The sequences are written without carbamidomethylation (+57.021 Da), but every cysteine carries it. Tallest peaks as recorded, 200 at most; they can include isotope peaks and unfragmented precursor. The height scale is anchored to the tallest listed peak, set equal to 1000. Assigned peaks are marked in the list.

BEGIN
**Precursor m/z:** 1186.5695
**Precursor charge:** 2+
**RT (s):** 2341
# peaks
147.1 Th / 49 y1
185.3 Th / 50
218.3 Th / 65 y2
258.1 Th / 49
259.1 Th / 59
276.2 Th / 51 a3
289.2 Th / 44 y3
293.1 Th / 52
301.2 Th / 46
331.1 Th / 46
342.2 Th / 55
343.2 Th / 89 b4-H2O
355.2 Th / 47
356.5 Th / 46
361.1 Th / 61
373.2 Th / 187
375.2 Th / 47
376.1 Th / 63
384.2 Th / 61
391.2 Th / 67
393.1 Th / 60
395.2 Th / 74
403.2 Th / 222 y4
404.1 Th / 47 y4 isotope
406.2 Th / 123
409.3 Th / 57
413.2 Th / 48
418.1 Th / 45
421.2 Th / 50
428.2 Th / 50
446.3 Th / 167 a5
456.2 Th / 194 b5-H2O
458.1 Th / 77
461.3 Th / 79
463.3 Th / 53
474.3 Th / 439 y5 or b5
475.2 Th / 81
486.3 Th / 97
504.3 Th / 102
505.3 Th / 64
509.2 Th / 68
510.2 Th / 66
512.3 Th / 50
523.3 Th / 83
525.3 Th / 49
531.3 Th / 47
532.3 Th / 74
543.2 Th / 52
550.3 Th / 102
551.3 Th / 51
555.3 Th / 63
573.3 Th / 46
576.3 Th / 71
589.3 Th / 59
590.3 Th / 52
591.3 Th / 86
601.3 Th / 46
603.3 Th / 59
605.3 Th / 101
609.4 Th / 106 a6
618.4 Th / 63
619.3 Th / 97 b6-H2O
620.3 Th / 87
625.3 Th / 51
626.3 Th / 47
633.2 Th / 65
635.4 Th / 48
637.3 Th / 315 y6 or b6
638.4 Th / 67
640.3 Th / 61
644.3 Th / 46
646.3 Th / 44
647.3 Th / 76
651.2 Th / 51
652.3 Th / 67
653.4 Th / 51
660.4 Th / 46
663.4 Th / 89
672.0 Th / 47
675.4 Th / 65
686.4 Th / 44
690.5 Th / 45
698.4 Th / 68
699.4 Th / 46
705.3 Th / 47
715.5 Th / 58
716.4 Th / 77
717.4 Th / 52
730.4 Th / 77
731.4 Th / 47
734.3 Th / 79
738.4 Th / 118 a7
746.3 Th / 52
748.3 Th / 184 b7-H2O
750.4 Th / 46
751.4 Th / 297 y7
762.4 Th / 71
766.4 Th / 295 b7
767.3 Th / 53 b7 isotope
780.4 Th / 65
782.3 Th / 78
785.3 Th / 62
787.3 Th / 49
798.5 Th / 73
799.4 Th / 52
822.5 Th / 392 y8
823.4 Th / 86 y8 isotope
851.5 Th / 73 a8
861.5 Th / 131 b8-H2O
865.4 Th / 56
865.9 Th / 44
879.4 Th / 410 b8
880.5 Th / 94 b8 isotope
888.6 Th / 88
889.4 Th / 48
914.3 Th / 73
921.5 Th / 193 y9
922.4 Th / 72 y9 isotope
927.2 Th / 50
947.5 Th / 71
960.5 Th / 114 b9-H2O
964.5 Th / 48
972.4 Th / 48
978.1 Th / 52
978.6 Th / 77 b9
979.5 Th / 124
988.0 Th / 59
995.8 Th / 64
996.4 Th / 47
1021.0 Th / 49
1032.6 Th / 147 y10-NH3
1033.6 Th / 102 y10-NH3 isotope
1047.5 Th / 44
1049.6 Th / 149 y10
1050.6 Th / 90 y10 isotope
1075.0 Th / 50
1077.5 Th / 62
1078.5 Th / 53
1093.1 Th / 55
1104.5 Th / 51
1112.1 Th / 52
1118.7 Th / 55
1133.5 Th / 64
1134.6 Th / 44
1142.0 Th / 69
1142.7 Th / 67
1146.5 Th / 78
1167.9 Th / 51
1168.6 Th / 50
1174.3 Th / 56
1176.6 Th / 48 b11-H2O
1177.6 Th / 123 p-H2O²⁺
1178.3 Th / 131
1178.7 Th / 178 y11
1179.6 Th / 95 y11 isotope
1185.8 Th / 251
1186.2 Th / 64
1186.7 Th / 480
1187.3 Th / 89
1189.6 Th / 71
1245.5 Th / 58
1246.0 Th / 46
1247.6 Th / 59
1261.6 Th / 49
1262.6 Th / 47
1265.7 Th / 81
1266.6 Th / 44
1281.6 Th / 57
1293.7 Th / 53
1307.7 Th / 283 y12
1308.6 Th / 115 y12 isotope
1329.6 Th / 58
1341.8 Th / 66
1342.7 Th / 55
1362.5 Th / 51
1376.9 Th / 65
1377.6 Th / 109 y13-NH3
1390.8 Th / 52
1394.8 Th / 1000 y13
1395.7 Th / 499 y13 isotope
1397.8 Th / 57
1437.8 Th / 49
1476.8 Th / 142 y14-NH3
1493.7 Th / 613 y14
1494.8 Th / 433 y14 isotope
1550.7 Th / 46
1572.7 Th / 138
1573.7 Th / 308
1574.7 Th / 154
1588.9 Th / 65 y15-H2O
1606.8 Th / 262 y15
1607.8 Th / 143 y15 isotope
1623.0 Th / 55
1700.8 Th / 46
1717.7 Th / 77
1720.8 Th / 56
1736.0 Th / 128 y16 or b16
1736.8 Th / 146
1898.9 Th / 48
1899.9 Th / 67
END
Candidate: TDSGLYEIVSEEQVANYANAAK (confident, 99%)
Elemental formula: C102H158N26O39 | Calculated monoisotopic mass: 2371.1179 Da | Precursor mass error: +2.7 ppm | Intensity explained: 47% | Cleavages seen: 13 of 21 | Protein: Proteasome endopeptidase complex (Nmar_0811, A9A5J6) | Position in protein: 216-237 | Measured neutral mass: 2371.124 Da | Order not shown by the fragments: T1-E7, N16-A18

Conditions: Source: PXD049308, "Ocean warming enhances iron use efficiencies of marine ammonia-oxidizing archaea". The specimen is from Nitrosopumilus maritimus SCM1. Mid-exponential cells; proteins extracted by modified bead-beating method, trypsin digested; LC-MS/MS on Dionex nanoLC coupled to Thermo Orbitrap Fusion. Conditions of this sample: strain: SCM1; material: whole cells; medium: trace metal clean medium with 1 mM ammonia. Digest: trypsin. The experiment used Orbitrap Fusion as its mass spectrometer. Low-resolution MS/MS; allow 0.5 m/z on fragment masses.